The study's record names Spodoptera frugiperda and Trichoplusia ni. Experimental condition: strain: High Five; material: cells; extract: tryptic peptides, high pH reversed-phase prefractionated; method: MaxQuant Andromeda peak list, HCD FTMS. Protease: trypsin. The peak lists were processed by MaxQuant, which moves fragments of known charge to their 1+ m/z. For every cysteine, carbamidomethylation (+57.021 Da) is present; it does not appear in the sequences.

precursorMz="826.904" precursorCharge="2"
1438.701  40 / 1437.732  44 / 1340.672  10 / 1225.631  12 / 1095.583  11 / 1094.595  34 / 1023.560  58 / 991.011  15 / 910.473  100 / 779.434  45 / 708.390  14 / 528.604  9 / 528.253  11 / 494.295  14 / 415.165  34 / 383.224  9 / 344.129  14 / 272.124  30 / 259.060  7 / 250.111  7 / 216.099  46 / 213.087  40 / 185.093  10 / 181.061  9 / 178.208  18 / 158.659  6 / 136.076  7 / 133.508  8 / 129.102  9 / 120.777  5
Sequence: SQPDMAIMAVN(+0.98)TFVK [0.98]
Modifications: deamidation on N11
Molecular formula: C72H117N17O23S2
Theoretical neutral mass: 1651.7950 Da
Explained intensity: 73%
Observed mass: 1651.793 Da
Residues whose order the peaks leave open: S1-Q2, V10-N11, T12-K15
Peak annotations:
- 129.102: y1-H2O+
- 185.093: PD-CO internal
- 213.087: PD internal
- 216.099: b2+
- 344.129: PDM internal
- 415.165: PDMA internal
- 494.295: y4+
- 528.253: PDMAI internal
- 708.390: y6+
- 779.434: y7+
- 910.473: y8+
- 1023.560: y9+
- 1094.595: y10+
- 1225.631: y11+
- 1340.672: y12+
- 1437.732: y13+